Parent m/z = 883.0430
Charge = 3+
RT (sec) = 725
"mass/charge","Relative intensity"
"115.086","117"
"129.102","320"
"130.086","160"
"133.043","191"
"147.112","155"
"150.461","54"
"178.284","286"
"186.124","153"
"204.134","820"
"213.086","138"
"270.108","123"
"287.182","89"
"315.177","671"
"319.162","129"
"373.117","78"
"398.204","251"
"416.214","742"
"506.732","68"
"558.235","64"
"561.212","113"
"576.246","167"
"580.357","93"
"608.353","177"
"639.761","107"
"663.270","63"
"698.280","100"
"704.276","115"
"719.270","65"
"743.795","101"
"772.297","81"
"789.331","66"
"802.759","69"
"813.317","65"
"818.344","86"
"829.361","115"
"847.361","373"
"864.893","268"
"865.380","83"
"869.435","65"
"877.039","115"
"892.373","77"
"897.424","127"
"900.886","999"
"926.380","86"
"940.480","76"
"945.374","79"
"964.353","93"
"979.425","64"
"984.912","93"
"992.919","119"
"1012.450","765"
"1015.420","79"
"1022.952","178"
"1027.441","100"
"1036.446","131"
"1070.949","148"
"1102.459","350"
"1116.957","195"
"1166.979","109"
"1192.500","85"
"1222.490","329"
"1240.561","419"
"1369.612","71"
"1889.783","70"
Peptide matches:
1) ASRPPVC(cam)EDIDEC(cam)RDPSSC(cam)PDGK (confident)
Modifications: carbamidomethylation on C7, carbamidomethylation on C13 and carbamidomethylation on C19 | Elemental formula: C104H167N33O42S3 | Calculated monoisotopic mass: 2646.1109 Da | Matched intensity: 77% | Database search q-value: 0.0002 | Protein match: Latent-transforming growth factor beta-binding protein 3 (LTBP3, Q9NS15) | Position in protein: 695-717 | Residues whose order the peaks leave open: A1-R3, P4-V6, C7-E8, I10-D11, C13-D15, P16-S17
Fragment ions: y_1-H2O (129.102), y_1-NH3 (130.086), immonium C(cam) (133.043), y_1 (147.112), y_2-H2O (186.124), y_2 (204.134), DP internal (213.086), PDG internal (270.108), a_3 (287.182), b_3 (315.177), y_3 (319.162), C(cam)PD internal (373.117), y_4-H2O (398.204), y_4 (416.214), b_9²⁺ (506.732), y_5-H2O (558.235), DEC(cam)R internal (561.212), y_5 (576.246), a_6 (580.357), b_6 (608.353), y_11²⁺ (639.761), y_6 (663.270), PPVC(cam)ED internal (698.280), y_12²⁺ (704.276), y_14²⁺ (818.344), y_8-H2O (829.361), y_8 (847.361), a_8 (869.435), precursor-H2O³⁺ (877.039), b_15-NH3²⁺ (892.373), b_8 (897.424), b_15²⁺ (900.886), y_9-NH3 (945.374), b_17²⁺ (992.919), b_9 (1012.450), b_18-H2O²⁺ (1027.441), b_18²⁺ (1036.446), y_20²⁺ (1166.979), b_21²⁺ (1222.490), b_11 (1240.561), b_12 (1369.612)

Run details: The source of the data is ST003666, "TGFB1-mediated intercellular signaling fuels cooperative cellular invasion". Species sampled: Homo sapiens. The sample: material: conditioned medium; strain: follower subpopulation. Digestion protease: trypsin. The instrument was Thermo Orbitrap Fusion Lumos Tribrid, and the fragmentation method was HCD.